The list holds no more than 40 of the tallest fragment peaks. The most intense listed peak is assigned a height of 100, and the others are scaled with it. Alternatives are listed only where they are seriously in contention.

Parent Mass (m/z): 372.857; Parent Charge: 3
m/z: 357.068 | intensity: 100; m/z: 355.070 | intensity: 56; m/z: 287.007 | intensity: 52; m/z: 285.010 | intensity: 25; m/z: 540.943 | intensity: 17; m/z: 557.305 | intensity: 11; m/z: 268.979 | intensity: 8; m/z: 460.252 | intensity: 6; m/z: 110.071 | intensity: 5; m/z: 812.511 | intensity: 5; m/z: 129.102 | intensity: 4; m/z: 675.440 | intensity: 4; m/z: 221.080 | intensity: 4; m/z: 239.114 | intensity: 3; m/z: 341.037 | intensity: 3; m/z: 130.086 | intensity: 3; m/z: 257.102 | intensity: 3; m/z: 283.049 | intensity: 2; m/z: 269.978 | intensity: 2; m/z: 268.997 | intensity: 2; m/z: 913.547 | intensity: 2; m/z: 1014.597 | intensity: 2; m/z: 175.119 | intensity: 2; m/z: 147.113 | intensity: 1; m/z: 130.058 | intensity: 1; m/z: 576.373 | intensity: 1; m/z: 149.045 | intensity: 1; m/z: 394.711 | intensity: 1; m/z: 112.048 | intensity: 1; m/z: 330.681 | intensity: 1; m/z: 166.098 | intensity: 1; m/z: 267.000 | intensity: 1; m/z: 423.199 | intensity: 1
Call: HTPSHPPSTR (prob. 90%)
Modifications: none; Elemental formula: C47H73N17O15; Calculated monoisotopic mass: 1115.5472 Da; Share of listed intensity explained: 8%; Bond coverage: 5 of 9; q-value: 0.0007; Protein match: SOSS complex subunit B1 (NABP2, Q9BQ15); Measured neutral mass: 1115.549 Da; Order taken from the database: H1-T2, P3-S4, P7-T9
Peak identities:
Imm-H	110.071
y1+	175.119
b2+	239.114
b4+	423.199
y4+	460.252
y5+	557.305

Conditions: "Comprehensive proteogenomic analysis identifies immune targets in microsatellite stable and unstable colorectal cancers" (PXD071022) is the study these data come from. This sample is of Homo sapiens origin. Experimental condition: material: primary tumor tissue (colon); clinical group: colorectal adenocarcinoma; extract: HLA class I peptides (W6/32 immunoprecipitation). Measurement was carried out with no protease digestion. Measured on Orbitrap Ascend.